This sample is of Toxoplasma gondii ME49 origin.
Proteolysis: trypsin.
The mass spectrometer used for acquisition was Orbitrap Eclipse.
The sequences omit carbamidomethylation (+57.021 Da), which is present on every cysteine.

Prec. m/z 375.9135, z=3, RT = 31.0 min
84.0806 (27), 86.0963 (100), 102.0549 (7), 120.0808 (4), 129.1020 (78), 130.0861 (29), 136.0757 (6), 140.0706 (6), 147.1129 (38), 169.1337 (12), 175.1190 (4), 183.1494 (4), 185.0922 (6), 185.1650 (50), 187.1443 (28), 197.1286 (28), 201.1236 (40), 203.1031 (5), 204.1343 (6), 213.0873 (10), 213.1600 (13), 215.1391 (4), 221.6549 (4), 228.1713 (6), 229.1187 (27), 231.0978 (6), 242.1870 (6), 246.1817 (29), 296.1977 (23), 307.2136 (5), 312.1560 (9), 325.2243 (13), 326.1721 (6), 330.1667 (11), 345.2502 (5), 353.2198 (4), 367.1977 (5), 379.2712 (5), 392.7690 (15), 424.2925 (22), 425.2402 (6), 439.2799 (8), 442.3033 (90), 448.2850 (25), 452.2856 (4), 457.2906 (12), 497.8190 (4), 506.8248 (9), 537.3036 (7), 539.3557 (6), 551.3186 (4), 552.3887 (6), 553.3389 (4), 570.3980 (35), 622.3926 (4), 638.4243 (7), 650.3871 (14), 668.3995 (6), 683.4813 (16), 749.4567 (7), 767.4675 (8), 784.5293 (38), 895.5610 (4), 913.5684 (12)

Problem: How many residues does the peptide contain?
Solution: 10 amino acid residues.

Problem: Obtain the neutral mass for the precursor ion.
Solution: A neutral mass of 1124.719 Da follows from (m/z − 1.00728) × 3.

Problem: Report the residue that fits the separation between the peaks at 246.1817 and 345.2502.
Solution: Observed 99.0685, residue mass 99.0684, matched to valine (V).

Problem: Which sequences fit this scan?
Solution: {"IVETIKPVVK": "99%"}

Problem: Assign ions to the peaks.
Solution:
86.0963 → immonium L/I
442.3033 → y4
129.1020 → y1-18
185.1650 → a2
201.1236 → int(VE-28)
147.1129 → y1
784.5293 → y7
570.3980 → y5
246.1817 → y2
130.0861 → y1-17
187.1443 → int(TI-28)
197.1286 → int(PV)
84.0806 → immonium K-17
229.1187 → int(VE)
448.2850 → y8-18^2+
296.1977 → int(PVV)
424.2925 → y4-18
683.4813 → y6
392.7690 → y7^2+
213.1600 → b2
325.2243 → int(KPV)
913.5684 → y8
169.1337 → int(PV-28)
457.2906 → y8^2+
330.1667 → int(VET)
213.0873 → int(ET-18)
312.1560 → int(VET-18)
506.8248 → y9^2+
102.0549 → immonium E
231.0978 → int(ET)
425.2402 → b4-18
242.1870 → int(IK)
228.1713 → y2-18
203.1031 → int(ET-28)
345.2502 → y3
497.8190 → y9-18^2+
221.6549 → y4^2+
215.1391 → int(TI)
895.5610 → y8-18